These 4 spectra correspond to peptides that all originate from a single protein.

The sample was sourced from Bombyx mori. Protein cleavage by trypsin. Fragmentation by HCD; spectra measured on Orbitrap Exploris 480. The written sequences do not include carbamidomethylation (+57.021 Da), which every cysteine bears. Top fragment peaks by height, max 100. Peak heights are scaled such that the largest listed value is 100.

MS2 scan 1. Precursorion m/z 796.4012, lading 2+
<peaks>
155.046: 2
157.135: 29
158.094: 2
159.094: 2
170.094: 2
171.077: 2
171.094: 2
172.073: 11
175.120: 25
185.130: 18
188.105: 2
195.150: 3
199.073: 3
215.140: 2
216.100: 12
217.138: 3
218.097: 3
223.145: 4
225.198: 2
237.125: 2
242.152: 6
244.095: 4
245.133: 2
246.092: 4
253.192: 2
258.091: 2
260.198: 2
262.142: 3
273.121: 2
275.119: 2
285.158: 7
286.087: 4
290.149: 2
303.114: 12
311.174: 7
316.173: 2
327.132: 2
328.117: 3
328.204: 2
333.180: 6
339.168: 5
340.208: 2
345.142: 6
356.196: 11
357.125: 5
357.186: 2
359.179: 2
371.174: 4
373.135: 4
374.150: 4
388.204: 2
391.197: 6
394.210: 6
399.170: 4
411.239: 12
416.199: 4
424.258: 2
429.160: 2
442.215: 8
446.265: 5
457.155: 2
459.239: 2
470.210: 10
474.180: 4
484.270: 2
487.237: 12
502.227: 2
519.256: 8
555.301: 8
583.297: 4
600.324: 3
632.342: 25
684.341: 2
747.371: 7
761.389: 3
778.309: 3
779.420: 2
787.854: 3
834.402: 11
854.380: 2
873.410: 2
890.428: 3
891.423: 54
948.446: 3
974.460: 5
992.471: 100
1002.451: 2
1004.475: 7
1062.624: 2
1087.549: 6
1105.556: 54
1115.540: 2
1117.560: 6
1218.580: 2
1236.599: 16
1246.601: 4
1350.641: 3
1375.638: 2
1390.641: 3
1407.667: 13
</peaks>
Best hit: ALGNMLTGSDIQTDR [probable]
Peak annotations:
mz,ion
157.135,a2
158.094,y1-17
172.073,internal GN
175.120,y1
185.130,b2
215.140,internal LT
217.138,internal ML-28
218.097,internal NM-28
242.152,b3
245.133,internal ML
246.092,internal NM
273.121,y2-17
285.158,internal LGN
290.149,y2
303.114,internal GNM
327.132,internal QTD-18
339.168,b4-17
345.142,internal QTD
356.196,b4
359.179,internal NML
391.197,y3
416.199,internal LGNM
459.239,a5
470.210,b5-17
487.237,b5
502.227,y4-17
519.256,y4
583.297,b6-17
600.324,b6
632.342,y5
684.341,b7-17
747.371,y6
834.402,y7
873.410,y8-18
891.423,y8
974.460,y9-18
992.471,y9
1087.549,y10-18
1105.556,y10
1218.580,y11-18
1236.599,y11
1350.641,y12
1390.641,y13-17
1407.667,y13

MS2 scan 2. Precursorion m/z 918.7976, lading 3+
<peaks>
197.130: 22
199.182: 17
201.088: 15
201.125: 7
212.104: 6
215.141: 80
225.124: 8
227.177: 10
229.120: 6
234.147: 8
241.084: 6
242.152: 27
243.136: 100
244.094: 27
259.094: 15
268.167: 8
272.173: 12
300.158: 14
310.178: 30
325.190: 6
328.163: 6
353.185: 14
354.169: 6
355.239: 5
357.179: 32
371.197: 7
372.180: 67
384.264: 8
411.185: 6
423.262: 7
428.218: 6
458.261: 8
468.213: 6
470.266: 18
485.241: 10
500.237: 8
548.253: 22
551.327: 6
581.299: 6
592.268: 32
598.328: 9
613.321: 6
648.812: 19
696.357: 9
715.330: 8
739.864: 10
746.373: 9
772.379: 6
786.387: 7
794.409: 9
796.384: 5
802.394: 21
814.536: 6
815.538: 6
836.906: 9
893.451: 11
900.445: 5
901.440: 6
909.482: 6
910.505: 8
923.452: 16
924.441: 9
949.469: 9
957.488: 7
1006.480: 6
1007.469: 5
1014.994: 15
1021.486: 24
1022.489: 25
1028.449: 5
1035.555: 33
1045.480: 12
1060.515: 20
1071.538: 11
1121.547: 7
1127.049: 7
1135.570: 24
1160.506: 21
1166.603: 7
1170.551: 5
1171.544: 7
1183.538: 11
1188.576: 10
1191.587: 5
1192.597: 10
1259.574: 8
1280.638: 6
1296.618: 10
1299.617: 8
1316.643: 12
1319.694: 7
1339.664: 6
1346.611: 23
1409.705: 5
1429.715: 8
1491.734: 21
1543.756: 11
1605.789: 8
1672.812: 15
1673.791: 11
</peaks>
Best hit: LEEIGALDQIENLQQHENEQIYK [confident]
Peak annotations:
mz,ion
215.141,a2
225.124,b2-18
242.152,internal IGA
243.136,b2
300.158,internal EIG
310.178,y2
353.185,internal QIE-18
354.169,b3-18
355.239,internal IGAL
357.179,internal LDQ
371.197,internal QIE
372.180,b3
423.262,y3
428.218,internal ALDQ
470.266,internal LDQI
485.241,internal QIEN
551.327,y4
613.321,b6
772.379,y12^2
794.409,y6
836.906,y13^2
893.451,y14^2
923.452,y7
957.488,y15^2
1006.480,y16-17^2
1014.994,y16^2
1060.515,y8
1071.538,y17^2
1127.049,y19-17^2
1135.570,y19^2
1170.551,y9-18
1171.544,y9-17
1188.576,y9
1299.617,y10-17
1316.643,y10
1429.715,y11
1543.756,y12
1672.812,y13

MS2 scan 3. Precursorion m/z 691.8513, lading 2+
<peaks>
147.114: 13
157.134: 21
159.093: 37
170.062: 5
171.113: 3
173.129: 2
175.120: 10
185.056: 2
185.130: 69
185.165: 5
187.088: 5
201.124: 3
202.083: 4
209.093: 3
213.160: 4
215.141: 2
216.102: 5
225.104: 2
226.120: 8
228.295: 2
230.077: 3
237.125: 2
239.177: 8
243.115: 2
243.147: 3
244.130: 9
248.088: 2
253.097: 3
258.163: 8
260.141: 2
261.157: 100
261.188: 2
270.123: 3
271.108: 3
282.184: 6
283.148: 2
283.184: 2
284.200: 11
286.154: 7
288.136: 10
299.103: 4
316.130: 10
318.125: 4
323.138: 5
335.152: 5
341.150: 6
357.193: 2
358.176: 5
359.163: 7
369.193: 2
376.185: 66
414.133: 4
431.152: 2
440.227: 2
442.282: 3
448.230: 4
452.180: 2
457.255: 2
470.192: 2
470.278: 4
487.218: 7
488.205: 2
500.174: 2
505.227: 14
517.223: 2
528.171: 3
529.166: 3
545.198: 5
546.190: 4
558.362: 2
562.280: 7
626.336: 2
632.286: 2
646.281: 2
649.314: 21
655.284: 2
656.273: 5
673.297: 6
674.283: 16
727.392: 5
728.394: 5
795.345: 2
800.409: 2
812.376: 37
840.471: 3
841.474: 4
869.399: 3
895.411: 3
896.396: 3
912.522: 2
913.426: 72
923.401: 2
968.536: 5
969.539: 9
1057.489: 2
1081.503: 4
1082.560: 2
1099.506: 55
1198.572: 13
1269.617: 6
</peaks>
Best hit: IAVWTYSNLCR [confident]
Peak annotations:
mz,ion
157.134,a2
159.093,imm. W
171.113,internal AV
175.120,y1
185.130,b2
202.083,internal SN
258.163,internal VW-28
260.141,internal WT-28
270.123,internal WT-18
284.200,b3
286.154,internal VW
288.136,internal WT
318.125,y2-17
335.152,y2
357.193,internal AVW
442.282,a4
470.278,b4
562.280,y4
632.286,y5-17
649.314,y5
795.345,y6-17
812.376,y6
895.411,y7-18
896.396,y7-17
913.426,y7
1081.503,y8-18
1099.506,y8
1198.572,y9
1269.617,y10

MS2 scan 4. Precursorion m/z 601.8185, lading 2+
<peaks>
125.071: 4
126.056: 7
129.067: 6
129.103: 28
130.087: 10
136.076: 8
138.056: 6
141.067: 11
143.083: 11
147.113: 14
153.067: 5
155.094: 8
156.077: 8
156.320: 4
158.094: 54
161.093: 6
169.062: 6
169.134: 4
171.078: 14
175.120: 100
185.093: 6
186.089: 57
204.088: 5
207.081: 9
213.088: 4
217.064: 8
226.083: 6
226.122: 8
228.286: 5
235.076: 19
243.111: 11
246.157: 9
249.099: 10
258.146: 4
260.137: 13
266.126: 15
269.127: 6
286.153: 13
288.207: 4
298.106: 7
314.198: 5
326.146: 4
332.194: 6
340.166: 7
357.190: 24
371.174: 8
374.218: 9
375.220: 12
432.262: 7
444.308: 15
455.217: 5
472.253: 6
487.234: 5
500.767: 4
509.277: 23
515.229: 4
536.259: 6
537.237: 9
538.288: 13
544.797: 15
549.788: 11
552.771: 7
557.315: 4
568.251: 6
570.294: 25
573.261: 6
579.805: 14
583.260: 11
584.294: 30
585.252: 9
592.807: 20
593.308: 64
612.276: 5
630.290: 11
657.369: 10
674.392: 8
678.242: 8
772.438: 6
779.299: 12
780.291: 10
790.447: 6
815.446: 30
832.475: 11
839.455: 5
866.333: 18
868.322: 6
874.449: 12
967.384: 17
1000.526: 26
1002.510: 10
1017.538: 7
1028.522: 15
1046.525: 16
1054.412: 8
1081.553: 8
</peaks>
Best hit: NAGQGTTELRR [confident]
Peak annotations:
mz,ion
129.067,internal AG
158.094,a2
169.062,b2-17
175.120,y1
186.089,b2
226.083,b3-17
243.111,b3
314.198,y2-17
371.174,b4
444.308,y3
472.253,y8-17^2
500.767,y9-17^2
509.277,y9^2
544.797,y10^2
592.807,prec-18^2
593.308,prec-17^2
612.276,b7-18
630.290,b7
657.369,y5-17
674.392,y5
815.446,y7-17
832.475,y7
1000.526,y9-17
1017.538,y9
1028.522,b10

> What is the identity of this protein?
Importin subunit alpha (101747136, A0A8R1WMV6).

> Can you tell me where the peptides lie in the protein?
NAGQGTTELRR (13-23), IAVWTYSNLCR (208-218), ALGNMLTGSDIQTDR (297-311), LEEIGALDQIENLQQHENEQIYK (444-466).

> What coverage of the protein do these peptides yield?
Sequence coverage is 12% (60 of 504 residues).